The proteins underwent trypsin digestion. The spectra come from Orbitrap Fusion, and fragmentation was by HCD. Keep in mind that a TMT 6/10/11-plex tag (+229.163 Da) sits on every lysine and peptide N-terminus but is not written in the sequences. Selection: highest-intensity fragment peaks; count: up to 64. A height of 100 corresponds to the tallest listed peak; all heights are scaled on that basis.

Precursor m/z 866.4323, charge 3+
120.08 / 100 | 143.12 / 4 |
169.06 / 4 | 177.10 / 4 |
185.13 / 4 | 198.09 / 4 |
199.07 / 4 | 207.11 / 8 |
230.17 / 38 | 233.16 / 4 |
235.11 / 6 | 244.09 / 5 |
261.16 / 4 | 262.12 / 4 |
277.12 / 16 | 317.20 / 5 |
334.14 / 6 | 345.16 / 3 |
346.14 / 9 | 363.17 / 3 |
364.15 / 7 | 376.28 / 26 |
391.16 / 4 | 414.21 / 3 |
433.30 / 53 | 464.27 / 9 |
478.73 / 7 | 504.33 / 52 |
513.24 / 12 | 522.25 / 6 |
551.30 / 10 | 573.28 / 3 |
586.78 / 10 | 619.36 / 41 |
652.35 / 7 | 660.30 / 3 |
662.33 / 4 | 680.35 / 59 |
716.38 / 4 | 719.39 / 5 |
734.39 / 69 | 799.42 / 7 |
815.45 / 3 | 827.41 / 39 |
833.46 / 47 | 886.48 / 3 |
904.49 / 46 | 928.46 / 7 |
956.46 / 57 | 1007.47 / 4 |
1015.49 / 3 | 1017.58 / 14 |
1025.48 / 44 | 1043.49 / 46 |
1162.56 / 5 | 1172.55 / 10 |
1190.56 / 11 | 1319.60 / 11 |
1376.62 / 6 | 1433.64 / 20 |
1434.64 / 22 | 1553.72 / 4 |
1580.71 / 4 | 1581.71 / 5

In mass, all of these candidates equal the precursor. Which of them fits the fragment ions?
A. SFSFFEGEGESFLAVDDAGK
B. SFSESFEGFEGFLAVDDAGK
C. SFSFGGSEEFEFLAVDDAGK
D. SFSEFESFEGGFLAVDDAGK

SFSEFESFEGGFLAVDDAGK, candidate D.

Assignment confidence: 99%
Annotated peaks: 120.08 -> F immonium, 734.39 -> y5, 680.35 -> b4, 956.46 -> b6, 433.30 -> y2, 504.33 -> y3, 833.46 -> y6, 904.49 -> y7, 1043.49 -> b7, 1025.48 -> b7-H2O, 619.36 -> y4, 827.41 -> b5, 230.17 -> cleaved tag, 376.28 -> y1, 1434.64 -> b11 M+1, 1433.64 -> b11, 277.12 -> internal-EF, 1017.58 -> y8, 1319.60 -> b9, 1190.56 -> b8, 1172.55 -> b8-H2O, 551.30 -> b3, 346.14 -> internal-FSE-H2O, 464.27 -> b2, 207.11 -> internal-FS-CO, 364.15 -> internal-FSE, 928.46 -> a6, 652.35 -> a4, 799.42 -> a5, 235.11 -> internal-FS, 334.14 -> internal-FEG, 1376.62 -> b10, 317.20 -> b1, 244.09 -> internal-EGG, 1162.56 -> a8, 1581.71 -> b12 M+1, 233.16 -> internal-FL-CO, 716.38 -> y5-H2O, 1580.71 -> b12, 185.13 -> internal-LA, 262.12 -> internal-GGF, 391.16 -> internal-FEGG, 662.33 -> b4-H2O, 261.16 -> internal-FL, 1015.49 -> a7, 815.45 -> y6-H2O, 886.48 -> y7-H2O